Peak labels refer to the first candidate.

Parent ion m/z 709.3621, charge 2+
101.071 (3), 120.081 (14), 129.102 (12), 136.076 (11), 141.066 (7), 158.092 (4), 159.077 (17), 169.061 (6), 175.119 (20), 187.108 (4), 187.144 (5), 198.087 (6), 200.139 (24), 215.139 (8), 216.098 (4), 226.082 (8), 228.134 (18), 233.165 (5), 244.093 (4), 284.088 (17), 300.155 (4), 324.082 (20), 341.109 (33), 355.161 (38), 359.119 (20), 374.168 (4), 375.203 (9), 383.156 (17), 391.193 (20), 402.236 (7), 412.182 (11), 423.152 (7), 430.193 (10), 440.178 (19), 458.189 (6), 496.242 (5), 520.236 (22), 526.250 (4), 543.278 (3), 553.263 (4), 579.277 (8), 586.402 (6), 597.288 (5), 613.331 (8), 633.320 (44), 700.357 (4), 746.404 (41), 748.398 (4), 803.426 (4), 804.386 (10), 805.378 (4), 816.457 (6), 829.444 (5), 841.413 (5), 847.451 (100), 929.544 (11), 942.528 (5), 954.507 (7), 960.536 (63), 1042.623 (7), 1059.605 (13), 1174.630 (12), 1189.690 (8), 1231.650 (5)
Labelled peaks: {"y1 +R": 175.119, "y3 +SE": 391.193, "y4 +E": 520.236, "y5 +L": 633.320, "y6 +L": 746.404, "y7 +T": 847.451, "y8 +L": 960.536, "y9 +V": 1059.605, "y10 +D": 1174.630, "y11 +G": 1231.650, "b2 +E(+57.02)G": 244.093, "b3 +D": 359.119, "b4 +V": 458.189, "y1-NH3": 158.092, "y3-NH3": 374.168, "y7-H2O": 829.444, "y8-H2O": 942.528, "b2-H2O": 226.082, "b3-H2O": 341.109, "b4-H2O": 440.178, "b5-H2O": 553.263, "a1": 159.077, "a2": 216.098, "a4": 430.193, "p-H2O++": 700.357, "int(LT-CO)": 187.144, "int(LT)": 215.139}
Putative peptide: E(+57.02)GDVLTLLESER
Conf.: 0.75
Also possible: (+57.02)-EGDVLTLLESER (0.15)
These differ only in where the modification sits.

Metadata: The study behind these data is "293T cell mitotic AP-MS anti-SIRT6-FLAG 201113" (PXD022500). Organism(s): Homo sapiens. Sample details: strain: HEK293T; material: cells; treatment: paclitaxel (mitotic arrest); time: mitosis; medium: DMEM with 10% fetal bovine serum; extract: anti-FLAG immunoprecipitation, in-gel digest. The protein sample was treated with trypsin for digestion. Fragment spectra were generated by HCD and measured on Q Exactive HF.